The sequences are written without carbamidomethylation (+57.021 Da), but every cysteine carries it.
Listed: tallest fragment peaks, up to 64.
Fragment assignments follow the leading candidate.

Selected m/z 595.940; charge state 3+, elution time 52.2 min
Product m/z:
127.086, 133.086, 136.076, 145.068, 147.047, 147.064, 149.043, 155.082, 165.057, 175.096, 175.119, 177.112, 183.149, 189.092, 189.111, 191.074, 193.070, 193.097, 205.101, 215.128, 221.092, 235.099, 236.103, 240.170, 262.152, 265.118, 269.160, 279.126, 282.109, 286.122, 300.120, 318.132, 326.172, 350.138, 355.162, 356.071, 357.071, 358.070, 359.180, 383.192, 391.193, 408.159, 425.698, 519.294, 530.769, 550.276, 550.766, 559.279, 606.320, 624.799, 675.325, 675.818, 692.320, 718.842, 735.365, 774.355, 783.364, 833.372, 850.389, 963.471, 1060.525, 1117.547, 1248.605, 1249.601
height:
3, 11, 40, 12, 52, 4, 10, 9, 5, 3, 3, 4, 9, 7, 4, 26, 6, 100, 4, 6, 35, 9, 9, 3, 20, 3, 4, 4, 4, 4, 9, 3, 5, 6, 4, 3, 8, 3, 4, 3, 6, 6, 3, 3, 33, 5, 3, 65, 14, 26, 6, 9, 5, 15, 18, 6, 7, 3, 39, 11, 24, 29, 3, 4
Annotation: 127.09 = int(GP-CO) | 136.08 = Y immonium | 155.08 = int(GP) | 175.12 = y1 | 193.10 = a2 | 221.09 = b2 | 262.15 = y2 | 286.12 = int(MGP) | 300.12 = int(EST-H2O) | 318.13 = int(EST) | 326.17 = int(PID) | 350.14 = b3 | 359.18 = y6-H2O(2+) | 383.19 = int(GPID) | 391.19 = y3 | 425.70 = y7(2+) | 519.29 = y4 | 530.77 = y9(2+) | 550.28 = y10-H2O(2+) | 550.77 = y10-NH3(2+) | 559.28 = y10(2+) | 606.32 = y5 | 624.80 = y11(2+) | 675.33 = y12(2+) | 718.84 = y13(2+) | 735.37 = y6 | 774.36 = y14-H2O(2+) | 783.36 = y14(2+) | 833.37 = y7-NH3 | 850.39 = y7 | 963.47 = y8 | 1060.53 = y9 | 1117.55 = y10 | 1248.61 = y11 | 1249.60 = y11 13C
Possible peptides:
  GYESTMGPIDESKESR (confident)
Share of listed intensity explained: 71%
Cleavages seen: 14 of 15
Neutral mass: 1784.798 Da
Order taken from the database: G1-Y2

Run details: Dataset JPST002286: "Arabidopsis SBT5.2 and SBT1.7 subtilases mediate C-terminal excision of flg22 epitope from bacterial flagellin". Digestion: trypsin. Peptides were fragmented with HCD and the spectra were recorded on Q Exactive.